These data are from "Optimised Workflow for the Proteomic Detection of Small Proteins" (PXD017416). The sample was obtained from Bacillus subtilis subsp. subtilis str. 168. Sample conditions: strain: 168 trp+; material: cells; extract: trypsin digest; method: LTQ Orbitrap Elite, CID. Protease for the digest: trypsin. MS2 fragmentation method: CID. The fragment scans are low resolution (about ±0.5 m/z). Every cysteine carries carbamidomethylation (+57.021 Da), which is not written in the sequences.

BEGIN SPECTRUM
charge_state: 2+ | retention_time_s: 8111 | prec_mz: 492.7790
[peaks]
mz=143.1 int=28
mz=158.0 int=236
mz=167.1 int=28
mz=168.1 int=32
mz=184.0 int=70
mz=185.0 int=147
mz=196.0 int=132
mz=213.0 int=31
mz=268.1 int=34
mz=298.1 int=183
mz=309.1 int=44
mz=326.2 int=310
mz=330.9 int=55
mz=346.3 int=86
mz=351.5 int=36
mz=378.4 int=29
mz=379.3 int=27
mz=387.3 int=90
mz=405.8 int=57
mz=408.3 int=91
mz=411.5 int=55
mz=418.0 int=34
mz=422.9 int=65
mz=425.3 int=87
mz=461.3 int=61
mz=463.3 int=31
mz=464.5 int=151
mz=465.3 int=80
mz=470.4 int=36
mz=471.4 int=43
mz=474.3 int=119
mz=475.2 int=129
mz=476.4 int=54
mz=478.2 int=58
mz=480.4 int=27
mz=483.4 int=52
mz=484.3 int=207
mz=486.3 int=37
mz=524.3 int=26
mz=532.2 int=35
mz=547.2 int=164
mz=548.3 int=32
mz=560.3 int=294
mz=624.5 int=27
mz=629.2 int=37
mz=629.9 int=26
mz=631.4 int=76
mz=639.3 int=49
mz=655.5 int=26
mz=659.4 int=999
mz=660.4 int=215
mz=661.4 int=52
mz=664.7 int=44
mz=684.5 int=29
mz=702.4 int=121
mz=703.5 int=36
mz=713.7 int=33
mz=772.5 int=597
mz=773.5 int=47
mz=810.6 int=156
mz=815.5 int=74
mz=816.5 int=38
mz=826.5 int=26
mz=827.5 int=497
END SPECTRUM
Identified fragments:
y4+	346.3
y5+ +D	461.3
y6+ +V	560.3
y7+ +V	659.4
y8+ +L	772.5
b1+ +(+26.02)-W	213.0
b2+ +L	326.2
b3+ +V	425.3
b4+ +V	524.3
a1+	185.0
a2+	298.1
y7+ isotope	660.4
y8+ isotope	773.5
Best candidate: (+26.02)-WLVVDAAGK
Reliability: 75%
Alternatives: none of these, 25%